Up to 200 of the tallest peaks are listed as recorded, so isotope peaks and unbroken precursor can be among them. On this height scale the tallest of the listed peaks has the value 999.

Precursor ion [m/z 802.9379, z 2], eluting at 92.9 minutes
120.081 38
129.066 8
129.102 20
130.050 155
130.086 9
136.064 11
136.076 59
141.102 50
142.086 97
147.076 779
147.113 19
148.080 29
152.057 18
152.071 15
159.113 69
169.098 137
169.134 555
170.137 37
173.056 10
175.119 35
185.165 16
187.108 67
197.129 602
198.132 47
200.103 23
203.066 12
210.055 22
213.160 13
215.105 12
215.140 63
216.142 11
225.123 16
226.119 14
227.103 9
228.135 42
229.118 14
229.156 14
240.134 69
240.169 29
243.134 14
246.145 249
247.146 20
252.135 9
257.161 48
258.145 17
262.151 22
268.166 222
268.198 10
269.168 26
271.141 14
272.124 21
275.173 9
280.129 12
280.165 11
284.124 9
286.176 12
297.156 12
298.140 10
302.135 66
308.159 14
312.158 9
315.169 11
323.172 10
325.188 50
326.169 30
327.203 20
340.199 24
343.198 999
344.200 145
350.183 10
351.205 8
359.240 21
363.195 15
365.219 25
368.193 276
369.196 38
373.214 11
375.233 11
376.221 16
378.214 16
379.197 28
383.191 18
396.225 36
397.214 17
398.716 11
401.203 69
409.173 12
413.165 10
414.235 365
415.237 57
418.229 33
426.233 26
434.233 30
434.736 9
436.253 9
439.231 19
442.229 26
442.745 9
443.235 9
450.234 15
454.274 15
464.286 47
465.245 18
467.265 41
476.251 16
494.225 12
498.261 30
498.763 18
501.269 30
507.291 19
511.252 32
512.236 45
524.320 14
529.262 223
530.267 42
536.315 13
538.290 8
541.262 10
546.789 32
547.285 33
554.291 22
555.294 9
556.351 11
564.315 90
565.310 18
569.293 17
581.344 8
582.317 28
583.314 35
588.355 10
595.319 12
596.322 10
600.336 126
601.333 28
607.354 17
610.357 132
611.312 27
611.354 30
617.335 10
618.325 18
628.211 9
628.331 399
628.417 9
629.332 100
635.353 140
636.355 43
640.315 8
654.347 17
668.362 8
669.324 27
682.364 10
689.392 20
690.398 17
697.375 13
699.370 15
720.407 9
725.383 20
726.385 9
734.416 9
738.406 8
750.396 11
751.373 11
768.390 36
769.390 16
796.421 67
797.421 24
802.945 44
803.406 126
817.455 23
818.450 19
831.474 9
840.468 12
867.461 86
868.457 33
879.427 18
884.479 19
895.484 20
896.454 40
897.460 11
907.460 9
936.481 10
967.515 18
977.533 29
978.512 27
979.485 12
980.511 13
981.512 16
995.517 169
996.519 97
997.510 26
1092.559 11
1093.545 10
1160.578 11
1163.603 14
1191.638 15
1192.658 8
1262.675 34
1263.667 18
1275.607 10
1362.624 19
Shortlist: {"K[Carboxymethyl]DVQVPAAQPVAPVQ": "75%", "none of these": "25%"}
Measured neutral mass: 1603.861 Da
Interpreted peaks: y1-H2O = 129.066, y1-NH3 = 130.050, internal PA-CO = 141.102, y1 = 147.076, y1+i = 148.080, a1 = 159.113, internal PA = 169.098, internal VP-CO = 169.134, internal VP-CO+i = 170.137, internal DV-CO = 187.108, internal VP = 197.129, internal VP+i = 198.132, internal AQ = 200.103, internal DV = 215.105, internal QP = 226.119, y2-H2O = 228.135, y2-NH3 = 229.118, internal PAA = 240.134, y2 = 246.145, y2+i = 247.146, internal VPA = 268.166, internal VPA+i = 269.168, internal AAQ = 271.141, b2-H2O = 284.124, internal AQP = 297.156, b2 = 302.135, y3-H2O = 325.188, y3-NH3 = 326.169, internal VQV = 327.203, y3 = 343.198, y3+i = 344.200, internal PVAP = 365.219, internal PAAQ = 368.193, internal PAAQ+i = 369.196, b3-H2O = 383.191, y4-H2O = 396.225, b7(2+) = 398.716, b3 = 401.203, y4 = 414.235, y4+i = 415.237, b8(2+) = 434.233, b8(2+)+i = 434.736, internal DVQV = 442.229, internal DVQV+i = 443.235, internal PVAPV = 464.286, internal PAAQP = 465.245, b9(2+) = 498.261, b9(2+)+i = 498.763, a4 = 501.269, b4-H2O = 511.252, b4-NH3 = 512.236, b4 = 529.262, b4+i = 530.267, b10(2+) = 546.789, internal PAAQPV = 564.315, a5 = 600.336, y6 = 610.357, b5 = 628.331, b5+i = 629.332, b6 = 725.383, b6+i = 726.385, b7 = 796.421, b7+i = 797.421, b8 = 867.461, b8+i = 868.457, y10 = 977.533, b9 = 995.517, b9+i = 996.519, b10 = 1092.559, b11 = 1191.638, b12 = 1262.675

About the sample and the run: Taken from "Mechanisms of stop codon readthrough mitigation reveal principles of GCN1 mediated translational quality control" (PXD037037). Species in the dataset: Caenorhabditis elegans and Homo sapiens. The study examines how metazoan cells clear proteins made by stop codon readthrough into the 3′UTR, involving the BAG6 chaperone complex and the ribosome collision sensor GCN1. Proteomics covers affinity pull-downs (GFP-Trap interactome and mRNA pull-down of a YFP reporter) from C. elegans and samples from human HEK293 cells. The peptides result from digestion with trypsin. Instrument: Q Exactive HF, HCD.